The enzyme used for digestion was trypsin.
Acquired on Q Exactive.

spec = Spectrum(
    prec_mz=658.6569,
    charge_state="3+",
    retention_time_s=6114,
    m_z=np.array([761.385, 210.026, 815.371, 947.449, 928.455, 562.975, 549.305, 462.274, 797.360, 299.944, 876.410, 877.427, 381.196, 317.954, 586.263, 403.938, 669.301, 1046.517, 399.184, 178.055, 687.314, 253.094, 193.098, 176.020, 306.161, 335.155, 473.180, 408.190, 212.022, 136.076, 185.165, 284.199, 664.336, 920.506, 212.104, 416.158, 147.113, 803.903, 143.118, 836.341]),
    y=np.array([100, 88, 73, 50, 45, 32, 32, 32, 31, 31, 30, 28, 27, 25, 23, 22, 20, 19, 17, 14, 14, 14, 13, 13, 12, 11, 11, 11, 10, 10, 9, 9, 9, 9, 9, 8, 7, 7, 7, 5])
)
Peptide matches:
- DHYGLTQIVADPDSPAFK	90%
- DHYGITQIVADPDSPAFK	10%
The I/L forms fit the peaks equally well.
Molecular formula: C89H132N22O29; Error: -2.1 ppm; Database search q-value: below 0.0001
Marked peaks for the first candidate: immonium Y 136.08 | y1 147.11 | b2 253.09 | internal IVA 284.20 | b6-18^2 335.16 | y7^2 381.20 | b7-18^2 399.18 | b7^2 408.19 | b3 416.16 | y4 462.27 | b4 473.18 | y5 549.31 | b5 586.26 | y6 664.34 | b6-18 669.30 | b6 687.31 | y7 761.39 | b7-18 797.36 | b7 815.37 | y8 876.41 | b8 928.46 | y9 947.45 | y10 1046.52